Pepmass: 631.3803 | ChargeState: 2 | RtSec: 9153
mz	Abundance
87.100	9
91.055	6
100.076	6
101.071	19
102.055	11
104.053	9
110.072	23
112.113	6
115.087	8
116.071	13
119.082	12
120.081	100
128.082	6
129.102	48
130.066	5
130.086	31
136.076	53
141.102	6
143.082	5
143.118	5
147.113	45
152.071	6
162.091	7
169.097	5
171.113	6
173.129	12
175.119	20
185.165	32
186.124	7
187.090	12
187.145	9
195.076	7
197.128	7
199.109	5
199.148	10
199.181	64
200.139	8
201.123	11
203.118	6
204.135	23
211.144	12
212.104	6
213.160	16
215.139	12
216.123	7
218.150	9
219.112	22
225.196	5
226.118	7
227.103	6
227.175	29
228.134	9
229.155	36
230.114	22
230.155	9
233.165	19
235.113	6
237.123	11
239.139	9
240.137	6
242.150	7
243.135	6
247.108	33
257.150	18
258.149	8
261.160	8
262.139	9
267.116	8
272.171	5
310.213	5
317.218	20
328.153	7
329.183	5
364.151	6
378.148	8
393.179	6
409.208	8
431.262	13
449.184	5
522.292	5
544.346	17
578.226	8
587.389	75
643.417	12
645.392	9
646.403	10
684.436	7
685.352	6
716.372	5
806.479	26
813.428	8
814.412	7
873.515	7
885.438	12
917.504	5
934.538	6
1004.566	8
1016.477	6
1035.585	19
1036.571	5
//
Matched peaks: 101.071 [Q immonium], 129.102 [y1-18], 130.086 [y1-17], 136.076 [Y immonium], 147.113 [y1], 186.124 [y2-18], 199.181 [a2], 204.135 [y2], 227.175 [b2], 310.213 [b3-18], 317.218 [y3], 393.179 [int. TQY], 431.262 [y4], 544.346 [y5], 643.417 [y6], 806.479 [y7], 917.504 [y8-17], 934.538 [y8], 1035.585 [y9]
Proposed sequence: LLTQYVLNLGK (prob. 99%)
Molecular formula: C59H100N14O16 | Calculated mass: 1260.7442 Da | From protein: AP-3 complex subunit beta (AP3B1, A0A674H5Z6) | Protein positions: 563-573 | Observed mass: 1260.746 Da | Residues the ladder does not order: none

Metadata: Organism of origin: Taeniopygia guttata. Conditions of this sample: run type: fraction series; extract: RIPA buffer protein extract, SDS-PAGE in-gel tryptic digest. The proteins had been digested by trypsin. Fragment spectra were generated by HCD and measured on Q Exactive.